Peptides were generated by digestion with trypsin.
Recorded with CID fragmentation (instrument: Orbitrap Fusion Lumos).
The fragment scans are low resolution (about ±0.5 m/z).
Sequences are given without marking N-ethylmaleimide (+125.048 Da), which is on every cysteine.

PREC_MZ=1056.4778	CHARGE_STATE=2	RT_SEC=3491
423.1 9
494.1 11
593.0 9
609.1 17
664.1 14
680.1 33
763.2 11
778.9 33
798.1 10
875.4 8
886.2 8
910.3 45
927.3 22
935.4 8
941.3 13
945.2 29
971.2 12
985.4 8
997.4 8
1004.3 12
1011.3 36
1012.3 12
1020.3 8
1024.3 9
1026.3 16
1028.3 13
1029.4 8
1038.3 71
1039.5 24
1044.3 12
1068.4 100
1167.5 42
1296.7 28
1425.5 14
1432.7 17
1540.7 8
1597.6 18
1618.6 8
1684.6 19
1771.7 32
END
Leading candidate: VAAVSSGDEEVGTMVADAM[Oxidation]EK
ID confidence: secure, 99%
Elemental formula: C85H142N22O36S2 | Calculated mass: 2110.9399 Da | Precursor mass error: +0.6 ppm | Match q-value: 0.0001
Annotation: 1068.4: y10, 910.3: y8, 1167.5: y11, 1011.3: y9, 778.9: y7, 680.1: y6, 1771.7: y17, 945.2: b10, 1296.7: y12, 927.3: b10-H2O, 1684.6: y16, 1597.6: y15, 1432.7: b15, 609.1: y5, 1026.3: b11-H2O, 1425.5: y13, 1044.3: b11, 971.2: y19++, 1012.3: y9 isotope, 494.1: y4, 798.1: b9-H2O, 423.1: y3, 1618.6: b17, 886.2: y17++, 1540.7: y14